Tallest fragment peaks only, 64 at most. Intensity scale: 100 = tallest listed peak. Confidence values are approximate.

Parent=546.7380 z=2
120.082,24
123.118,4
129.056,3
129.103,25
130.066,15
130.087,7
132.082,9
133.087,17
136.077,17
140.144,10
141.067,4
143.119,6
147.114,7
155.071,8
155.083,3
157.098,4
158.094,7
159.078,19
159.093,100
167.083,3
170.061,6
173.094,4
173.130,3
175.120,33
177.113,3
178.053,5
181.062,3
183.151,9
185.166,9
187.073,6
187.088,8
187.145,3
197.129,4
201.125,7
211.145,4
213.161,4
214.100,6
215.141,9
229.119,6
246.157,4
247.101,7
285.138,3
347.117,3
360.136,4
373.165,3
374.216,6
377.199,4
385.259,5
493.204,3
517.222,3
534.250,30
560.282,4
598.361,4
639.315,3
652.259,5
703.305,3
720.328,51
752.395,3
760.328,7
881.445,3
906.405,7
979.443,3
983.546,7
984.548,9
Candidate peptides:
- DAWWC[+57.0215]QAR (0.99)
Mods: carbamidomethylation on C5
Chemical formula: C48H65N15O13S
Matched intensity: 46%
Bonds covered: 6 of 7
Protein match: Docking protein 1 (DOK1, Q99704)
Protein positions: 385-392
Measured neutral mass: 1091.461 Da
Order not shown by the fragments: D1-A2
Fragment matches:
m/z 158.094: y1-NH3
m/z 159.078: a2
m/z 159.093: imm(W)
m/z 175.120: y1
m/z 187.073: b2
m/z 246.157: y2
m/z 347.117: internal WC[+57.0215]
m/z 360.136: internal C[+57.0215]QA
m/z 373.165: internal WW
m/z 374.216: y3
m/z 517.222: y4-NH3
m/z 534.250: y4
m/z 703.305: y5-NH3
m/z 720.328: y5
m/z 906.405: y6

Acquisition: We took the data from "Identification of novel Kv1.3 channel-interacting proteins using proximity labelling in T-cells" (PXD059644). Sample species: Homo sapiens. Experimental condition: strain: Jurkat clone E6-1; material: cells; medium: RPMI-1640 with 10% FBS. Proteins were cut into peptides with trypsin. Mass spectrometer used: Q Exactive. Fragment peaks have been charge-reduced to 1+ wherever their charge could be determined.